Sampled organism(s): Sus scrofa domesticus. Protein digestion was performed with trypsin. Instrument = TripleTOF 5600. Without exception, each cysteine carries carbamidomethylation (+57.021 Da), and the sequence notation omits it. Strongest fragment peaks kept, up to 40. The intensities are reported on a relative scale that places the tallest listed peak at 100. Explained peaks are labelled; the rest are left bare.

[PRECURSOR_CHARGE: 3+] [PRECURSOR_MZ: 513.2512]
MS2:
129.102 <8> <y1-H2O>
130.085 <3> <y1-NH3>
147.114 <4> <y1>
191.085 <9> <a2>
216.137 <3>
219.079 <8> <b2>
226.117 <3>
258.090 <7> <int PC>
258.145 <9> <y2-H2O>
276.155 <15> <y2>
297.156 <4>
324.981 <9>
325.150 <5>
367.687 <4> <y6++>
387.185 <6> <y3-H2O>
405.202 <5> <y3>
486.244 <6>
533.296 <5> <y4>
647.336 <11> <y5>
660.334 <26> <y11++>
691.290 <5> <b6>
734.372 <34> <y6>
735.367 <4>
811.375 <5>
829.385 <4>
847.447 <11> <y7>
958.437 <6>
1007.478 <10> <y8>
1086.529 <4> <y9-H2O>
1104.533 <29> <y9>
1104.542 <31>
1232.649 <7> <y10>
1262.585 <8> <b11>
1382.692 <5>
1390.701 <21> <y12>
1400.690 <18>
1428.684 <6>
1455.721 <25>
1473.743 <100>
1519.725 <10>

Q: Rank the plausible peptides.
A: M(ox)ASKPCISNKEEK (99%)

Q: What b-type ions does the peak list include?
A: b2, b6 and b11.

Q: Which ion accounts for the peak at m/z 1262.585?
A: What appears at m/z 1262.585 is b11, namely the first 11 residues (MASKPCISNKE), charge 1+.